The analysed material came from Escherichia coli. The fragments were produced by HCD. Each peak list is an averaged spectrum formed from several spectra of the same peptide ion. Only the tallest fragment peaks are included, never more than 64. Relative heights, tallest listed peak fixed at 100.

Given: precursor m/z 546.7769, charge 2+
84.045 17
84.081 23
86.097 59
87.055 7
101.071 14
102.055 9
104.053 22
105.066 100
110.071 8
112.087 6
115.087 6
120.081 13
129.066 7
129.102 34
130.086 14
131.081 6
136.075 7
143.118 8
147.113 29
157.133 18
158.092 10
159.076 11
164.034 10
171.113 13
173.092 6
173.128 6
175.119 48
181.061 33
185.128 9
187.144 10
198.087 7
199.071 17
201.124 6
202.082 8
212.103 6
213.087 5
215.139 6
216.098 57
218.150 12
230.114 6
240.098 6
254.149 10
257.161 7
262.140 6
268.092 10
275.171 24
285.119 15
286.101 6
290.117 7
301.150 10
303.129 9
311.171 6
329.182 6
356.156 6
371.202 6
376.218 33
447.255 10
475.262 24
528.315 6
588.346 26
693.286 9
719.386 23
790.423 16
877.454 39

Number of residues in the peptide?
The peptide is 10 residues long.

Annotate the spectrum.
  175.119 y1
  475.262 y4
  588.346 y5
  719.386 y6
  790.423 y7
  877.454 y8
  216.098 b2
  303.129 b3
  158.092 y1-NH3
  257.161 y2-NH3
  371.202 y3-NH3
  198.087 b2-H2O
  199.071 b2-NH3
  285.119 b3-H2O
  286.101 b3-NH3
  356.156 b4-H2O
  290.117 int(SAM)
  301.150 int(SNV)
  84.045 immonium Q-NH3
  86.097 immonium L/I
  87.055 immonium N
  101.071 immonium Q
  104.053 immonium M
  112.087 immonium R-NH3

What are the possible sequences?
SQSAMLSNVR
Estimated probability: 99%
Could also be: n/a